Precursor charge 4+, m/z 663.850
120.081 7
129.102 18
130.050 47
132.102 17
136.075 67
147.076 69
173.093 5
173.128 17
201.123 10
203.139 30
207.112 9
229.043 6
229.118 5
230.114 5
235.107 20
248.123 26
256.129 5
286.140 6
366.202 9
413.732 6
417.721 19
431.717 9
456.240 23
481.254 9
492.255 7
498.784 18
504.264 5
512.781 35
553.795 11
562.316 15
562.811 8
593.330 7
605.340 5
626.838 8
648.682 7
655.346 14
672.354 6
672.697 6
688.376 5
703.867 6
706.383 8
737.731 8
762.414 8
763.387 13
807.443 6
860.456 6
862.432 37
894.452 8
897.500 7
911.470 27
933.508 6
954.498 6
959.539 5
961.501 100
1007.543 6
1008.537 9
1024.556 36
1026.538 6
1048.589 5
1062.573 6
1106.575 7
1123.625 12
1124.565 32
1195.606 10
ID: KVIHDNFGIVEGLMTTVH(cam)AITATQ 0.30
What each peak is:
120.081 7 immonium F
129.102 18 none
130.050 47 y1-NH3
132.102 17 none
136.075 67 none
147.076 69 y1
173.093 5 none
173.128 17 none
201.123 10 none
203.139 30 none
207.112 9 none
229.043 6 none
229.118 5 none
230.114 5 y2-H2O
235.107 20 none
248.123 26 y2
256.129 5 none
286.140 6 int. VEG
366.202 9 none
413.732 6 none
417.721 19 none
431.717 9 none
456.240 23 b8(2+)
481.254 9 none
492.255 7 none
498.784 18 none
504.264 5 b9-NH3(2+)
512.781 35 b9(2+)
553.795 11 none
562.316 15 b10(2+)
562.811 8 none
593.330 7 none
605.340 5 none
626.838 8 b11(2+)
648.682 7 none
655.346 14 b12(2+)
672.354 6 y12(2+)
672.697 6 none
688.376 5 none
703.867 6 none
706.383 8 none
737.731 8 none
762.414 8 none
763.387 13 none
807.443 6 none
860.456 6 none
862.432 37 none
894.452 8 b8-NH3
897.500 7 none
911.470 27 b8
933.508 6 none
954.498 6 none
959.539 5 none
961.501 100 none
1007.543 6 none
1008.537 9 none
1024.556 36 b9
1026.538 6 none
1048.589 5 none
1062.573 6 none
1106.575 7 none
1123.625 12 b10
1124.565 32 none
1195.606 10 none

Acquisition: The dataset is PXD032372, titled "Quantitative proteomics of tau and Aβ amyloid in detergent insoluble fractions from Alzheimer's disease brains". The specimen is from Homo sapiens. Recorded for this sample: material: frontal cortex; clinical group: Alzheimer's disease. Digest: Lys-N. Recorded with HCD fragmentation (instrument: Orbitrap Eclipse).